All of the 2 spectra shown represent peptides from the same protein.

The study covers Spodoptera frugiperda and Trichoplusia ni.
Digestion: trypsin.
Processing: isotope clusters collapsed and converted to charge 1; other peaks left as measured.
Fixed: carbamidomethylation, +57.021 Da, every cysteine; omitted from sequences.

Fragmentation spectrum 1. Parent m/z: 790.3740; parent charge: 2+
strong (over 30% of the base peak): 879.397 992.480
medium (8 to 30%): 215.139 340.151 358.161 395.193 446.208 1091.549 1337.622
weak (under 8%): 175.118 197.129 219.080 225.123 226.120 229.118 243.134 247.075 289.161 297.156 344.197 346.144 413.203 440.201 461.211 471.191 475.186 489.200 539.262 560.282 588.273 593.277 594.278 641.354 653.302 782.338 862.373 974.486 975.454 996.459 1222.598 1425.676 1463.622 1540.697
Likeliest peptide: EIDMVLPENSYNR
Posterior probability: 0.99
Peak identities:
mz,ion
175.118,y1
289.161,y2
539.262,y4
653.302,y5
782.338,y6
879.397,y7
440.201,y7^2
992.480,y8
1091.549,y9
1222.598,y10
1337.622,y11
243.134,b2
358.161,b3
489.200,b4
588.273,b5
862.373,y7-NH3
974.486,y8-H2O
975.454,y8-NH3
225.123,b2-H2O
340.151,b3-H2O
471.191,b4-H2O
215.139,a2
219.080,int DM-CO
229.118,int ID
247.075,int DM
346.144,int DMV

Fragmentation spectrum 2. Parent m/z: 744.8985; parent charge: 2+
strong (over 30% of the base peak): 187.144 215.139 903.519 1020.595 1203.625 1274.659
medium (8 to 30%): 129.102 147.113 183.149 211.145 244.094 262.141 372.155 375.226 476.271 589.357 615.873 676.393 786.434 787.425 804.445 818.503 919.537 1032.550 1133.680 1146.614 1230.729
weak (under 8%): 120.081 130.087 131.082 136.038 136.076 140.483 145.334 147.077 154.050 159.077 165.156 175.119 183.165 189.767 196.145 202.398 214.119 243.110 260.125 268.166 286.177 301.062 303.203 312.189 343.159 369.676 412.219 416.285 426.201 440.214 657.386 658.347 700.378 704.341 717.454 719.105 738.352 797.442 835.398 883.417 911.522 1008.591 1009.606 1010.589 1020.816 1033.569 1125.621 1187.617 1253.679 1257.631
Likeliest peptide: TLAGNEVQSLTLDK
Posterior probability: 0.99
Peak identities:
mz,ion
147.113,y1
262.141,y2
375.226,y3
476.271,y4
589.357,y5
676.393,y6
804.445,y7
903.519,y8
1032.550,y9
1146.614,y10
1203.625,y11
1274.659,y12
215.139,b2
286.177,b3
129.102,y1-H2O
130.087,y1-NH3
786.434,y7-H2O
787.425,y7-NH3
1257.631,y12-NH3
268.166,b3-H2O
440.214,b5-NH3
883.417,b9-NH3
187.144,a2
243.110,int AGN
244.094,int NE
343.159,int NEV
372.155,int AGNE

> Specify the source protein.
Serine/arginine repetitive matrix protein 1-like (LOC113499216, A0A7E5W4H0, Trichoplusia ni).

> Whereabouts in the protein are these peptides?
EIDMVLPENSYNR (52-64), TLAGNEVQSLTLDK (931-944).

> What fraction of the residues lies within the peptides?
27/981 residues (3%).